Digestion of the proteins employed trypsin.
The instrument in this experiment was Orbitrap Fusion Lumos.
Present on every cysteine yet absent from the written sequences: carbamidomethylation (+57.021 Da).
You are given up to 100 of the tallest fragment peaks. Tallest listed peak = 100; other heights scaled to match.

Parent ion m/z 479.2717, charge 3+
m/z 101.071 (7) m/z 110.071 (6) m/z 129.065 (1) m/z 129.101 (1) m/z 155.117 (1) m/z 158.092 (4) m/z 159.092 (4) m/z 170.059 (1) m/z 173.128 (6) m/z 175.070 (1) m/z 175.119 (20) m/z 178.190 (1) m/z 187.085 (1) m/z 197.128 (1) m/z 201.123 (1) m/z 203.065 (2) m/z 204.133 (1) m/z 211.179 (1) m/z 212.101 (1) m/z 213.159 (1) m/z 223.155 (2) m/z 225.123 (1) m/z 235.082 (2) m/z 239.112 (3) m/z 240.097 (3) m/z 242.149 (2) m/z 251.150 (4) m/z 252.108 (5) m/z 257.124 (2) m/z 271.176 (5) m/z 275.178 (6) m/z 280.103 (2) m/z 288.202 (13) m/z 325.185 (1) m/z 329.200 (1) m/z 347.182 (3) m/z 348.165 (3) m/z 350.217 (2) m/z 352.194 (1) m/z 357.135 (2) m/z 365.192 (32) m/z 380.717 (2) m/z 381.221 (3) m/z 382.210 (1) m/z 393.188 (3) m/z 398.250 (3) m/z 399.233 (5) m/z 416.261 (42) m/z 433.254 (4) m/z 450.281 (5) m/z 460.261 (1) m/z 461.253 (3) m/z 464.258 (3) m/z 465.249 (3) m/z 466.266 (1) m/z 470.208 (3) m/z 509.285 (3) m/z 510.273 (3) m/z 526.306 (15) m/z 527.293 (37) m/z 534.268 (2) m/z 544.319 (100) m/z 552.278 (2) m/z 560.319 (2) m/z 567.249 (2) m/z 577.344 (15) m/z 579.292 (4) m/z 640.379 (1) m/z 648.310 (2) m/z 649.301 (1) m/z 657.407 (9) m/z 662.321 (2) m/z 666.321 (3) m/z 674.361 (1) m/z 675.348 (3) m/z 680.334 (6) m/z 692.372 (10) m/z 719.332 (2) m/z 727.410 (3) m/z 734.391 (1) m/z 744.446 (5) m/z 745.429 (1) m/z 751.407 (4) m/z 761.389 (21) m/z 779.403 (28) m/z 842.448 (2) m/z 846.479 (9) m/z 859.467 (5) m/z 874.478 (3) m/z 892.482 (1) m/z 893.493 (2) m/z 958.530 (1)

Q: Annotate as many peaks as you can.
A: 101.071 Q immonium; 110.071 H immonium; 158.092 y1-NH3; 173.128 int. SL-CO; 175.070 int. DS-CO; 175.119 y1; 201.123 int. SL; 203.065 int. DS; 213.159 int. LV; 223.155 int. HL-CO; 242.149 int. LQ; 251.150 int. HL; 252.108 int. NH; 257.124 int. QQ; 271.176 y2-NH3; 288.202 y2; 347.182 b3-H2O; 348.165 b3-NH3; 350.217 int. HLV; 365.192 b3; 398.250 y3-H2O; 399.233 y3-NH3; 416.261 y3; 460.261 b4-H2O; 461.253 b4-NH3; 464.258 int. NHLV; 526.306 y4-H2O; 527.293 y4-NH3; 544.319 y4; 560.319 b5-NH3; 577.344 b5; 640.379 y5-NH3; 657.407 y5; 674.361 b6-H2O; 675.348 b6-NH3; 692.372 b6; 727.410 y6-NH3; 751.407 a7; 761.389 b7-H2O; 779.403 b7; 859.467 y7; 874.478 b8-H2O; 892.482 b8; 958.530 y8

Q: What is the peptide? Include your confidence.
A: LNHLVDSLQQLR
Confidence in the match: 99%
Alternative assignments: -

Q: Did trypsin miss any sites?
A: None present.

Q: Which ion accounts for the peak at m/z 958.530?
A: The peak at m/z 958.530 is the ion y8, which here means the last 8 residues (VDSLQQLR), charge 1+.

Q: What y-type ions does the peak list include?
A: y1, y2, y3, y4, y5, y7 and y8.